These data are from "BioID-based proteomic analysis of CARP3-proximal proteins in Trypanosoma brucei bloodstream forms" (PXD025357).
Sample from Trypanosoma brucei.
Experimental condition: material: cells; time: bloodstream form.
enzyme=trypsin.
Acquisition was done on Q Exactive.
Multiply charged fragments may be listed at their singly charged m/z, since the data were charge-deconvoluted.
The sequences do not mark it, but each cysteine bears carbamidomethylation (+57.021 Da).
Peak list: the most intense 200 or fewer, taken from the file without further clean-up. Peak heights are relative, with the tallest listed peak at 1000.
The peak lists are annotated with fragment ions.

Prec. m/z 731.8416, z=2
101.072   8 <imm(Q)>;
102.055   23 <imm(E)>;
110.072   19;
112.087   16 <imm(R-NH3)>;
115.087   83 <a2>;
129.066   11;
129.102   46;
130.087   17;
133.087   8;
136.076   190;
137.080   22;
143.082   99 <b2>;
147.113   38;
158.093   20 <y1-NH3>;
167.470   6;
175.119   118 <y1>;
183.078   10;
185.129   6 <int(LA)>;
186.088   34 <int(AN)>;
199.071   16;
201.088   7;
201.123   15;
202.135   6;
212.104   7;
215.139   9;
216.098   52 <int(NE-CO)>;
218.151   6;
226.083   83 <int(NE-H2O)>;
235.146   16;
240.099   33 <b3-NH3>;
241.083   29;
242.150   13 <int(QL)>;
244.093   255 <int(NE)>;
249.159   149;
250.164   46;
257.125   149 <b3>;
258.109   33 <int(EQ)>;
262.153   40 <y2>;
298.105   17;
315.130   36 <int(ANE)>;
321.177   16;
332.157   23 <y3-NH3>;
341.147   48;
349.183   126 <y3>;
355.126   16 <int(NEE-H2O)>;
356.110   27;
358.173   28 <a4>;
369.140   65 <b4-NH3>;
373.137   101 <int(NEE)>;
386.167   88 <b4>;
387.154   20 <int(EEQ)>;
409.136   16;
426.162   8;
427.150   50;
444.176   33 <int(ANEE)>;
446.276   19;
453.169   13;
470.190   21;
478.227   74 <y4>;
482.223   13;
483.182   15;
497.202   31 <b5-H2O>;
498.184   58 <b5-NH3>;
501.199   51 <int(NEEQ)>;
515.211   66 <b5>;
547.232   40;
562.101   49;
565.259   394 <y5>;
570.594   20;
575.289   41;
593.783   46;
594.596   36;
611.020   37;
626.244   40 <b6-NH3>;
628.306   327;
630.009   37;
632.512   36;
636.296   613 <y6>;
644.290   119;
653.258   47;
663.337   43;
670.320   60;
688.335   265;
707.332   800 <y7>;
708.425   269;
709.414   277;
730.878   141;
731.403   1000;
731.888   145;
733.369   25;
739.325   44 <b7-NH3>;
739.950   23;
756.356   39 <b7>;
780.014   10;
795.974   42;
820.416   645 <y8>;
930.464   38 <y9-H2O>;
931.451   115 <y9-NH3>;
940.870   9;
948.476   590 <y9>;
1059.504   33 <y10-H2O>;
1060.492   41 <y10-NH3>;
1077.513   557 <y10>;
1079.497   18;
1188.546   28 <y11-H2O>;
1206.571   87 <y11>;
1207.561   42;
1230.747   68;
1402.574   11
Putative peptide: AANEEQLAASESSR, 0.99
Modifications: none
Elemental formula: C57H95N19O26
Calculated mass: 1461.6696 Da
Precursor mass error: -0.6 ppm
Explained intensity: 58%
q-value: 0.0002
Source protein: C2 domain-containing protein (Tb04.29M18.770, Q583I5)
Protein positions: 445-458
Species: Trypanosoma brucei